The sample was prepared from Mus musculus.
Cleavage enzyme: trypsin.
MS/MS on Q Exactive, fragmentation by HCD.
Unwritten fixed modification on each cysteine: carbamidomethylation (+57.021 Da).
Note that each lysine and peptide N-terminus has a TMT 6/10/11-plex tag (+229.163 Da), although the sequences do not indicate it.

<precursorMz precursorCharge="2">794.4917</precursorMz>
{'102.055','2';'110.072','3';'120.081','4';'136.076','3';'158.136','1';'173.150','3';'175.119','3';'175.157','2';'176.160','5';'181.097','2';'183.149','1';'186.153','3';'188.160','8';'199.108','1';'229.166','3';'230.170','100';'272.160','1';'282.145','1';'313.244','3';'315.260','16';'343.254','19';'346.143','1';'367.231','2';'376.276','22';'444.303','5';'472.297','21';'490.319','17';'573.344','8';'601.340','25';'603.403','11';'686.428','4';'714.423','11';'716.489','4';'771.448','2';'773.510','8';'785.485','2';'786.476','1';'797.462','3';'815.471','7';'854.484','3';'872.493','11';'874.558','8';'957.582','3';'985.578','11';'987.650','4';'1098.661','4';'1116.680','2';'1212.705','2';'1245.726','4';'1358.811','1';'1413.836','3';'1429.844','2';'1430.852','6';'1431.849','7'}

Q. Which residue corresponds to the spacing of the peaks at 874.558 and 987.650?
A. The gap comes to 113.092. The residue that fits is leucine or isoleucine (L/I), residue mass 113.084.

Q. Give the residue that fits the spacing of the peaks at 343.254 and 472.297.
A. The residue matching the gap of 129.043 is glutamate (E), residue mass 129.043.

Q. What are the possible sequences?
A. IEELTGLLNK
P(correct): 0.99

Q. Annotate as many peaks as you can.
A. {"y_1": 376.276, "y_2": 490.319, "y_3": 603.403, "y_4": 716.489, "y_5": 773.510, "y_6": 874.558, "y_7": 987.650, "y_8": 1116.680, "y_9": 1245.726, "b_1": 343.254, "b_2": 472.297, "b_3": 601.340, "b_4": 714.423, "b_5": 815.471, "b_6": 872.493, "b_7": 985.578, "b_8": 1098.661, "b_9": 1212.705, "b_5-H2O": 797.462, "b_6-H2O": 854.484, "a_1": 315.260, "a_2": 444.303, "a_3": 573.344, "a_4": 686.428, "a_7": 957.582, "p-H2O(2+)": 785.485, "int LTG": 272.160, "immonium E": 102.055, "tag ion": 230.170}

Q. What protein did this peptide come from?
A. Liprin-beta-2 (Ppfibp2, O35711), residues 299 to 308.

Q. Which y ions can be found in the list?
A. y1, y2, y3, y4, y5, y6, y7, y8 and y9.

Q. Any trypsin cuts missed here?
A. None present.

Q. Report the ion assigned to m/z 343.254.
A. m/z 343.254 represents b_1, namely the first residue (I), charge 1+.